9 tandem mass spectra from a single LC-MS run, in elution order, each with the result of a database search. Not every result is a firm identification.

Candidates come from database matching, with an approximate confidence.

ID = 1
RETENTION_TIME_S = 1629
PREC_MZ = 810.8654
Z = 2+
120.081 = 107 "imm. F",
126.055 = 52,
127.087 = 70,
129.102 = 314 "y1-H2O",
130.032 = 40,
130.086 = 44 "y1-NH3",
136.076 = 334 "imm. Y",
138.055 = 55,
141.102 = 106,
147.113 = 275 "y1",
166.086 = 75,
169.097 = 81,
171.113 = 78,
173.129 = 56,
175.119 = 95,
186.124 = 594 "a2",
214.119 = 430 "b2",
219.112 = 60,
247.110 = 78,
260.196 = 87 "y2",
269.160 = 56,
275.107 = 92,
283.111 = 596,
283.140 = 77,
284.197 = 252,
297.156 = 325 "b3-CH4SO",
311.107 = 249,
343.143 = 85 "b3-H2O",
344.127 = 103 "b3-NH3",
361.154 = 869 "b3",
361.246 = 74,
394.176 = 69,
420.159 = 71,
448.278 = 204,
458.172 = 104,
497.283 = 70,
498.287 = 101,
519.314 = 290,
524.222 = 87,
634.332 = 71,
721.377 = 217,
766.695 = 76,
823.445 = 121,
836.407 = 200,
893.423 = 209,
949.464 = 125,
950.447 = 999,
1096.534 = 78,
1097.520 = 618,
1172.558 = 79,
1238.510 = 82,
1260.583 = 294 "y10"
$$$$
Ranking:
1. VNM(ox)C(cam)AAFC(cam)YEVLK (strong)
Formula: C70H109N17O21S3; Theoretical neutral mass: 1619.7146 Da; Bonds covered: 4 of 12; Neutral mass: 1619.716 Da

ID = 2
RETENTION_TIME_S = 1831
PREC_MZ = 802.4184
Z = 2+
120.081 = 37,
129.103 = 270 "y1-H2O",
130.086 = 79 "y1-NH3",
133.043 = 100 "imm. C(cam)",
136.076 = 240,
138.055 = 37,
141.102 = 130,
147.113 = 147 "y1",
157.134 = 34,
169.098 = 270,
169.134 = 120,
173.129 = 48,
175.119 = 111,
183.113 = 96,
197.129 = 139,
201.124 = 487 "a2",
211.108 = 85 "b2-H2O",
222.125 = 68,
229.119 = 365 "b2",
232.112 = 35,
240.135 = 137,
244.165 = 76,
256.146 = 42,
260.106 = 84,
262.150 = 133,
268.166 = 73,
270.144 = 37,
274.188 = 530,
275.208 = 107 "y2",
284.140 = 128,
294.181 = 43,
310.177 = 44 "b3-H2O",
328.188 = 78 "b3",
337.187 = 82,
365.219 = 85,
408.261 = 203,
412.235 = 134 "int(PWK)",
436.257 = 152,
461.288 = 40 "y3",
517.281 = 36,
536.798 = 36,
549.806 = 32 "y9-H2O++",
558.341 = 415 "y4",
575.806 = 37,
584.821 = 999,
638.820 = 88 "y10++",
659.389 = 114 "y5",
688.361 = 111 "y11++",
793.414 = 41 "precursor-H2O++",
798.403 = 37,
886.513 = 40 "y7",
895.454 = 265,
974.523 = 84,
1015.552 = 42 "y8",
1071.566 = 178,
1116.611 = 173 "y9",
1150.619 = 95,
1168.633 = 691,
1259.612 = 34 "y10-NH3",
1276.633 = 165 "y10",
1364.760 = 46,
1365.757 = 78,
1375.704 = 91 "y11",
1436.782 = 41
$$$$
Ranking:
1. EVVC(cam)TENLTPWKK (very strong)
Formula: C71H114N18O22S; Theoretical neutral mass: 1602.8076 Da; Bonds covered: 10 of 12; Neutral mass: 1602.822 Da

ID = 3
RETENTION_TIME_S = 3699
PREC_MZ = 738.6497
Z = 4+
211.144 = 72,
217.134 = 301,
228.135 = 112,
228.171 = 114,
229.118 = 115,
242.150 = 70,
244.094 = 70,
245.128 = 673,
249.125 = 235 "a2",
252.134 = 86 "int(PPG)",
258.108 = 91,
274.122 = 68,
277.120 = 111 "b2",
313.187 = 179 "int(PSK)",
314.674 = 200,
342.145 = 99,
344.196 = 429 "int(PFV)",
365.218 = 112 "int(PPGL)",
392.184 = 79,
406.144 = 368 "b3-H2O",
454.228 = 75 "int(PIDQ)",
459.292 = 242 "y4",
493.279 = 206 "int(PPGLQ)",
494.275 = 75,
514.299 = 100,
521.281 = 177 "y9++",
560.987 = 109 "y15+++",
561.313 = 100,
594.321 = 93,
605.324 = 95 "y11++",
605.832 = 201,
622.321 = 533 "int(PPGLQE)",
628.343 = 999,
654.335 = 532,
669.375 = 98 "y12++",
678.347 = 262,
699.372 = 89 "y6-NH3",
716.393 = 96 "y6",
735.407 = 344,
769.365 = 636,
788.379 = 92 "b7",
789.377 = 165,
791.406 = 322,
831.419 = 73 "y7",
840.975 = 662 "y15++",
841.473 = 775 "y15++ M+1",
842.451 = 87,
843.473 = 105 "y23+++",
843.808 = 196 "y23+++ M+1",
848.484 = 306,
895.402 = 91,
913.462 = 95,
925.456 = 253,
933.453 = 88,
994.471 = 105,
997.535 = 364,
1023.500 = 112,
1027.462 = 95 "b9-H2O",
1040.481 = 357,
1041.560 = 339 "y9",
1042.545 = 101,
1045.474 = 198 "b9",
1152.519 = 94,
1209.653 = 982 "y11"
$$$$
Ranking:
1. EFM(ox)PPGLQELIPFVKPAPIDQEPSKK (strong)
Formula: C137H215N31O39S; Theoretical neutral mass: 2950.5514 Da; Bonds covered: 11 of 25; Neutral mass: 2950.570 Da

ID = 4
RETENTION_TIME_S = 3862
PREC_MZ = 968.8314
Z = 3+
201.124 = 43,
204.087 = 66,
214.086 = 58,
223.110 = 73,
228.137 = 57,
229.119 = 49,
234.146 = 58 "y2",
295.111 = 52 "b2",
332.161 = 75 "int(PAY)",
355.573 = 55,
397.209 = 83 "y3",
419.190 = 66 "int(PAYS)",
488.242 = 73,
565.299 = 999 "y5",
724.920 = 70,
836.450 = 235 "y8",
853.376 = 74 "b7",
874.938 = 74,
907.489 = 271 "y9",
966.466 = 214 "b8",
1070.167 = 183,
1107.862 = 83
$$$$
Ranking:
1. FM(ox)KTEEAIIYSYGFSTIASAIPAYSK (strong)
Formula: C135H202N28O41S; Theoretical neutral mass: 2903.4303 Da; Bonds covered: 8 of 25; Neutral mass: 2903.472 Da

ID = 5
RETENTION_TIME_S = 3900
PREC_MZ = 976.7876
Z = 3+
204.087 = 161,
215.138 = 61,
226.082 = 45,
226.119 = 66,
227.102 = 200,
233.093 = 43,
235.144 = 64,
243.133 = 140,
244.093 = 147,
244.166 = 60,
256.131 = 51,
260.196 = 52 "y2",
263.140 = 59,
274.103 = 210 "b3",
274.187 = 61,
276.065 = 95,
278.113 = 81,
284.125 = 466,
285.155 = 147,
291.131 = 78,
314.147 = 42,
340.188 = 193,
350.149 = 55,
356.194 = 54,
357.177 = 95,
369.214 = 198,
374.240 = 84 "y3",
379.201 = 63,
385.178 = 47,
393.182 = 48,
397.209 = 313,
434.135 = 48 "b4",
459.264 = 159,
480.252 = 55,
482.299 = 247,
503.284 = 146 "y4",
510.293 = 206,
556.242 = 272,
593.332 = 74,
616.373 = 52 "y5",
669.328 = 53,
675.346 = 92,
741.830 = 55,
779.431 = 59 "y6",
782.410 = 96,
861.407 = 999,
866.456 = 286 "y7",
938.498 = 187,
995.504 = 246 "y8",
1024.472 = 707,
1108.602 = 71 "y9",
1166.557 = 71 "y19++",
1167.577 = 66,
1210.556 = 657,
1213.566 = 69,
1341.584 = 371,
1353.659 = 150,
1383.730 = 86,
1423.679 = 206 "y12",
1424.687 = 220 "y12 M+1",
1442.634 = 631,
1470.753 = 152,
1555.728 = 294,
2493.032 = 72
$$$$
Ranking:
1. SADC(cam)YNEIYNFKADEIESYLENLK (strong)
Formula: C129H190N30O46S; Theoretical neutral mass: 2927.3171 Da; Bonds covered: 12 of 23; Neutral mass: 2927.341 Da

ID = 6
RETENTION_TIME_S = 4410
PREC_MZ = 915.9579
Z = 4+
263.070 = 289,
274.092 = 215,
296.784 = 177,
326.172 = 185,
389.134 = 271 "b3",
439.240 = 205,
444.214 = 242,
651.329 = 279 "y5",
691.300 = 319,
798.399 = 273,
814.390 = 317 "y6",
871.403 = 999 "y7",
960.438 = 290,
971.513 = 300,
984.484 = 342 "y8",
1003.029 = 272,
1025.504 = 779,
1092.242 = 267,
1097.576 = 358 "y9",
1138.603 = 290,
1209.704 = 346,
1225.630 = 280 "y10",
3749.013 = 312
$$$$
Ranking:
1. MPC(cam)PPLSGMSQGTKPWYKEFLQLIGYSNFQR (weak)
Neutral mass: 3659.802 Da

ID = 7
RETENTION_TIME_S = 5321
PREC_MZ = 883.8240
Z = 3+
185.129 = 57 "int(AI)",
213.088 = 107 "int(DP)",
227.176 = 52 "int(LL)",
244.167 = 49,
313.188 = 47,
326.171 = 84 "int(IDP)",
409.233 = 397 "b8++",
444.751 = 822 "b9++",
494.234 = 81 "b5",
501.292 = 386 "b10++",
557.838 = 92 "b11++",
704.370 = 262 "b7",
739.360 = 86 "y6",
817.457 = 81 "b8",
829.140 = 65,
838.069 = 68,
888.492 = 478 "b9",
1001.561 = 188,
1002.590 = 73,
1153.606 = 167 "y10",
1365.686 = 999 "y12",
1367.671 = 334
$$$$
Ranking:
1. HGAIDPLLALLAVPDLSTLAC(cam)GYLR (strong)
Formula: C120H197N31O34S; Theoretical neutral mass: 2648.4360 Da; Bonds covered: 9 of 24; Neutral mass: 2648.450 Da

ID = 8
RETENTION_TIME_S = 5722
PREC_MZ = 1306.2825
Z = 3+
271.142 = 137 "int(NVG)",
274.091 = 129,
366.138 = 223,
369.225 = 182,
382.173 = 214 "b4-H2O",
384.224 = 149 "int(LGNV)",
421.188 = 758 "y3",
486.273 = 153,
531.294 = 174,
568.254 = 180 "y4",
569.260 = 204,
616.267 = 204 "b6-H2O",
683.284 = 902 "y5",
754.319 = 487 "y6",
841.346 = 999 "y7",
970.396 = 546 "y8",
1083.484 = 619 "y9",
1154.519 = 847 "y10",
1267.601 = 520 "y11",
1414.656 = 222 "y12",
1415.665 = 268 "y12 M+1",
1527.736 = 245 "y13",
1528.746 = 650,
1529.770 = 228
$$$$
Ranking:
1. ENVGYASTC(cam)NSVGQTAGYFLGNVLFLALESADFC(cam)NK (strong)
Formula: C172H258N44O57S2; Theoretical neutral mass: 3915.8084 Da; Bonds covered: 11 of 35; Neutral mass: 3915.826 Da

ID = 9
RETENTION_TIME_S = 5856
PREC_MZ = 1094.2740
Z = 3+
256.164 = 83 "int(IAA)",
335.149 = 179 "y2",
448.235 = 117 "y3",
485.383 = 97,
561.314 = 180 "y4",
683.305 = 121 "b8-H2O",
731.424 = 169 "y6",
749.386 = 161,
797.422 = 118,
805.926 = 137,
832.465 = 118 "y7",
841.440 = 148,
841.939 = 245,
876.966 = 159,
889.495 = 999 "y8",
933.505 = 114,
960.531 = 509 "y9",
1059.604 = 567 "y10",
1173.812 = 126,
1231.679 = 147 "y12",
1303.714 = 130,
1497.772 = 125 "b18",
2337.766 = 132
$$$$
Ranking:
1. ESPSTAGAGATGGIIGGIIAAIIATAVAGTGILIC(cam)R (strong)
Formula: C142H246N40O46S; Theoretical neutral mass: 3279.7861 Da; Bonds covered: 10 of 35; Neutral mass: 3279.800 Da

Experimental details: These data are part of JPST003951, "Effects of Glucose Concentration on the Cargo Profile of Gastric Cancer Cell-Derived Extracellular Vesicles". Species of origin: Mus musculus. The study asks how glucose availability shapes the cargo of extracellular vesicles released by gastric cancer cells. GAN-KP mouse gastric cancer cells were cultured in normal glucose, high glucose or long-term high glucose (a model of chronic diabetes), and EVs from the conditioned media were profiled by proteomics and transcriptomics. The sample: strain: GAN-KP gastric cancer cells; material: extracellular vesicles from conditioned medium. The peptides come from proteins digested with trypsin. Instrument for these spectra: Q Exactive.